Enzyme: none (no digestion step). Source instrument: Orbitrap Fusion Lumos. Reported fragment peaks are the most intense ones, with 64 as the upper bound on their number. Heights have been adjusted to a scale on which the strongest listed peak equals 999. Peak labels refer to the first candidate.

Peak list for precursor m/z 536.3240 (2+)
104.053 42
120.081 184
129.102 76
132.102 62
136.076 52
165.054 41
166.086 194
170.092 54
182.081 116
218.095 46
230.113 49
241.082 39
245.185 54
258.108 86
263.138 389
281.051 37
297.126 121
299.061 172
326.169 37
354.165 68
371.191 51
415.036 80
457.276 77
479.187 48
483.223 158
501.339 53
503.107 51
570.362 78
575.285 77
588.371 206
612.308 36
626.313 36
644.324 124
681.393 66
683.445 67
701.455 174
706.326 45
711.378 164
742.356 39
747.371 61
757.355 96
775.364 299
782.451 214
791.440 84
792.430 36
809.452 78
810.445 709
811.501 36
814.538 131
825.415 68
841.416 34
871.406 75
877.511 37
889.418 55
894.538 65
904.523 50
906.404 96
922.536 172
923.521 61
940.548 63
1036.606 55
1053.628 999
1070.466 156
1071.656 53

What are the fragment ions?
132.102 (y1), 230.113 (a2), 241.082 (b2-NH3), 245.185 (y2), 258.108 (b2), 354.165 (b3-NH3), 371.191 (b3), 457.276 (internal-LSKQ), 501.339 (y4), 570.362 (y5-H2O), 588.371 (y5), 681.393 (b6-H2O), 683.445 (y6-H2O), 701.455 (y6), 809.452 (b7-H2O), 814.538 (y7), 922.536 (b8-H2O), 923.521 (b8-NH3), 940.548 (b8)

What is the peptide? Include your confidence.
* QEILSKQLL	0.99
Apparently also in the isolation window: NMDKVPGFY/2 at m/z 535.75, with 182.081 (y1), 483.223 (y4), 742.356 (b7), 825.415 (y7), 889.418 (b8)